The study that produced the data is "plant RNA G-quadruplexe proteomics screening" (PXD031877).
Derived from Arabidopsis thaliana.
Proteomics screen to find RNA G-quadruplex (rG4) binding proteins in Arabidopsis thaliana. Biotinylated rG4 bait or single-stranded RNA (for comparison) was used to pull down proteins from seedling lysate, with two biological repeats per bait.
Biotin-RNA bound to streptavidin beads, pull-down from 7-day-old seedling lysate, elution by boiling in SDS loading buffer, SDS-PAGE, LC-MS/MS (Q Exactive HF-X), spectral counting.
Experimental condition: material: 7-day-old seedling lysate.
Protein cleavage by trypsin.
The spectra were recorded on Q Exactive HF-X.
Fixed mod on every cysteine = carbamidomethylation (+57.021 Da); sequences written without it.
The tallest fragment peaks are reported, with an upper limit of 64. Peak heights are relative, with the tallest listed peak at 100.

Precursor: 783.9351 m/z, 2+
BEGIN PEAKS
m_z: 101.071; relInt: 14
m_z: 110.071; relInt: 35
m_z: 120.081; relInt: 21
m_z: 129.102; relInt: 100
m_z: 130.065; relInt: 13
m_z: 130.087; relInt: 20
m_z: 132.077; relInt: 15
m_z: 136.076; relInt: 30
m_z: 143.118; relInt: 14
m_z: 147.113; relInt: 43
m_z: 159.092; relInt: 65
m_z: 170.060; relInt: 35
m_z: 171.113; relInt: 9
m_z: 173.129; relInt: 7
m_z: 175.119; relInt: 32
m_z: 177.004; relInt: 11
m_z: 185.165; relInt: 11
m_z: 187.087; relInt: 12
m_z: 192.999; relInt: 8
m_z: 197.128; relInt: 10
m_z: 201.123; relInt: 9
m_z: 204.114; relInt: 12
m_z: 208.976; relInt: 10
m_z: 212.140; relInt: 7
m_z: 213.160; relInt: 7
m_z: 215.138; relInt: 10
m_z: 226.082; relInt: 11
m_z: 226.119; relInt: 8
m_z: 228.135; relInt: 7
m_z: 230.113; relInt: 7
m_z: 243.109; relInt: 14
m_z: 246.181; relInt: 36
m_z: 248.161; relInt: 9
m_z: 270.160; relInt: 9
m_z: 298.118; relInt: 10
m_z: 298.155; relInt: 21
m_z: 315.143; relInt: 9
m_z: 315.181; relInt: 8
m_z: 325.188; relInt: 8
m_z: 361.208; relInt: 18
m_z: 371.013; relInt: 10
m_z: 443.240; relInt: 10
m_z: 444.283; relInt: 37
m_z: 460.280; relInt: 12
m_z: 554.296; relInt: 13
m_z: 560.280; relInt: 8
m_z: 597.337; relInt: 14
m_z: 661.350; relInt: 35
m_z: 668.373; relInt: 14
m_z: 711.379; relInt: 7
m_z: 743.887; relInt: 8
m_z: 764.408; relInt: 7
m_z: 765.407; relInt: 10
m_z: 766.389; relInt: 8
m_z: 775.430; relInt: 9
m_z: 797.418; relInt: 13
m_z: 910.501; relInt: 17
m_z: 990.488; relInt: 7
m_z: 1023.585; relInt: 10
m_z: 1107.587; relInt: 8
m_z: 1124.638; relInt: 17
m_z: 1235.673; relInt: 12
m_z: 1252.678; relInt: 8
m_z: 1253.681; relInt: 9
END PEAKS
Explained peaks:
147.113 y1
246.181 y2
361.208 y3
460.280 y4
597.337 y5
668.373 y6
797.418 y7
910.501 y8
1023.585 y9
1124.638 y10
1252.678 y11
315.181 b2
443.240 b3
1107.587 b9
554.296 b9(2+)
661.350 b11(2+)
129.102 y1-H2O
130.087 y1-NH3
1235.673 y11-NH3
711.379 y12-NH3(2+)
298.155 b2-NH3
775.430 precursor-NH3(2+)
197.128 internal TL-H2O
215.138 internal TL
230.113 internal QT
315.143 internal WQ
101.071 immonium Q
110.071 immonium H
159.092 immonium W
1253.681 y11 M+1
Top hit: KWQTLIEAHVDVK
Probability: 95%
Modified residues: none | Theoretical neutral mass: 1565.8566 Da | Precursor error: -0.6 ppm | Explained intensity: 58% | Bond coverage: 11 of 12